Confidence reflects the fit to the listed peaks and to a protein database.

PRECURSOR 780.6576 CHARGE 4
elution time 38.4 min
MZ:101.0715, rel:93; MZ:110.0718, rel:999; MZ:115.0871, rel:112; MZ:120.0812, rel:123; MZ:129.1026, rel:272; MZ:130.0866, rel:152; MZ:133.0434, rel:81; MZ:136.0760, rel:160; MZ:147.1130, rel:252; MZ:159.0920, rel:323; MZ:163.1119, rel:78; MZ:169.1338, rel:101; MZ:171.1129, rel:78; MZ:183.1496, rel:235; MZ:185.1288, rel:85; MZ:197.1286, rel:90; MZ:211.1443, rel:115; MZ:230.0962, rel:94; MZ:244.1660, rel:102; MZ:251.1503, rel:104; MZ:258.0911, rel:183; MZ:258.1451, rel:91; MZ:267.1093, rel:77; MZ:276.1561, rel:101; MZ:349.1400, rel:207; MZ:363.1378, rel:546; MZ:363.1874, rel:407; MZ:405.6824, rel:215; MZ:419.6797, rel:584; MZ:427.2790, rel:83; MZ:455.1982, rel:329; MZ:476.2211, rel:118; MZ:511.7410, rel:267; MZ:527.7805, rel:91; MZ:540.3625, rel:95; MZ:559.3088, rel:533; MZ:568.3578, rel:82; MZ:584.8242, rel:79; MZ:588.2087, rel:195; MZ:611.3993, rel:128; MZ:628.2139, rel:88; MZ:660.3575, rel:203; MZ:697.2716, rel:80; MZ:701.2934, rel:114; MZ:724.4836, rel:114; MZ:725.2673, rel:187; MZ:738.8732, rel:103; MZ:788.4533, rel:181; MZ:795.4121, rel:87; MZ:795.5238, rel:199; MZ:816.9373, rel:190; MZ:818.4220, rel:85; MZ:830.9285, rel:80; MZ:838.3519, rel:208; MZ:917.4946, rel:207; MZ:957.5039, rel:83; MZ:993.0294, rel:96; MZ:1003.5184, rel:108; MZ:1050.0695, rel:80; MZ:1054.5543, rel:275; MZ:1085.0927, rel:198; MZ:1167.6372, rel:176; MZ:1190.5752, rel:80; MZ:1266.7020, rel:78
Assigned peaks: 147.1130 is y(1) +K | 276.1561 is y(2) +E | 363.1874 is y(3) +S | 559.3088 is y(5) +PV | 660.3575 is y(6) +T | 788.4533 is y(7) +K | 917.4946 is y(8) +E | 1054.5543 is y(9) +H | 527.7805 is y(9)^2 | 1167.6372 is y(10) +L | 1266.7020 is y(11) +V | 957.5039 is y(16)^2 | 993.0294 is y(17)^2 +A | 1085.0927 is y(19)^2 +AL | 211.1443 is b(2) +LP | 701.2934 is b(6) | 838.3519 is b(7) +H | 419.6797 is b(7)^2 | 476.2211 is b(8)^2 +L | 511.7410 is b(9)^2 +A | 795.4121 is b(14)^2 | 129.1026 is y(1)-H2O | 130.0866 is y(1)-NH3 | 258.1451 is y(2)-H2O | 183.1496 is a(2) | 169.1338 is internal PV-CO | 185.1288 is internal LA | 197.1286 is internal PV | 230.0962 is internal PC[+57.0215]-CO | 251.1503 is internal HL | 258.0911 is internal PC[+57.0215] | 267.1093 is internal HE | 588.2087 is internal PC[+57.0215]SEN | 725.2673 is internal PC[+57.0215]SENH | 110.0718 is imm(H) | 133.0434 is imm(C(cam))
Call: LPC[+57.0215]SENHLALALNRLC[+47.9847]VLHEKTPVSEK (prob. 85%)
Calculated mass: 3118.5903 Da | Mass error: +3.5 ppm | Cleavages seen: 18 of 26 | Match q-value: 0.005 | Precursor neutral mass: 3118.601 Da | Stretches of unproven order: L1-P2, C3-N6, L12-R14, L15-C16, P23-V24

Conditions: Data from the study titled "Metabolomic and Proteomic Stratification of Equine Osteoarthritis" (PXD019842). Sample source (organism): Equus caballus. Synovial fluid treated with hyaluronidase and filtered; native or ProteoMiner-depleted; trypsin (plus Lys-C for depleted) digestion; nanoLC Q Exactive, 60, 90 or 120 min gradients. Recorded for this sample: material: synovial fluid; extract: native (no depletion). Enzyme: trypsin. What were the spectra measured on? Q Exactive.